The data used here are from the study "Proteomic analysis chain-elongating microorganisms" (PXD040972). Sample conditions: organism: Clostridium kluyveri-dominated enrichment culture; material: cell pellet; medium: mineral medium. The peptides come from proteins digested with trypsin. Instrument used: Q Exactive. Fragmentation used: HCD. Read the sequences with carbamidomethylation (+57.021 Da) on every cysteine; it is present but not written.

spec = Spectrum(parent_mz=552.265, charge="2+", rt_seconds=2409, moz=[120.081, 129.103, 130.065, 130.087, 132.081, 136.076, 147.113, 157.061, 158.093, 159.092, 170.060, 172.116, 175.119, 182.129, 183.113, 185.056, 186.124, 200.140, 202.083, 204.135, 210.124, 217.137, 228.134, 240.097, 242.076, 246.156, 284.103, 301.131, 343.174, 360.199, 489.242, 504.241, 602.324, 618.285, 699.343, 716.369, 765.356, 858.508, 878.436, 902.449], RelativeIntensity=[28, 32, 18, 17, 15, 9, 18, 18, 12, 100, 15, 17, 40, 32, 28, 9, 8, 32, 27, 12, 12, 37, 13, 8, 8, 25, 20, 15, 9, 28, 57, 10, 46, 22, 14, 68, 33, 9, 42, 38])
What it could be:
#1 SNWNIENAR	secure, 99%
Molecular formula: C46H70N16O16; Bond coverage: 7 of 8; Residues the ladder does not order: S1-N2
Matched peaks:
y1-NH3	158.093
imm W	159.092
y1	175.119
b2-NH3	185.056
internal NI-CO	200.140
b2	202.083
internal NI	228.134
y2	246.156
internal NW	301.131
y3-NH3	343.174
y3	360.199
y4	489.242
y5	602.324
y6-NH3	699.343
y6	716.369
y7	902.449